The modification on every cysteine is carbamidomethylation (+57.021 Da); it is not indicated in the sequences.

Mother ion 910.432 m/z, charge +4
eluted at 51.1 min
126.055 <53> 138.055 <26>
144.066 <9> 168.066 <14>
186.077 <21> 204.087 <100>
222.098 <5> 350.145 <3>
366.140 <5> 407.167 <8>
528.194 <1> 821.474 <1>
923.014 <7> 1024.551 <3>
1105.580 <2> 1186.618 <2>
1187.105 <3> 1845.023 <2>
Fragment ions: no assignments
Proposed sequence: unknown

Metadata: Sample organism: Homo sapiens. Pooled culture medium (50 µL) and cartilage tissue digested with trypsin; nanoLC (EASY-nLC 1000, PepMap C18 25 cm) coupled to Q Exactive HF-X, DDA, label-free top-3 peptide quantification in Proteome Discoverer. The sample: material: articular cartilage; clinical group: normal (Collins grade 0-1); treatment: no treatment; time: 21 days culture; medium: low-glucose phenol red-free DMEM. Peptides were produced with trypsin as the protease. Peptides were fragmented with HCD and the spectra were recorded on Q Exactive HF-X.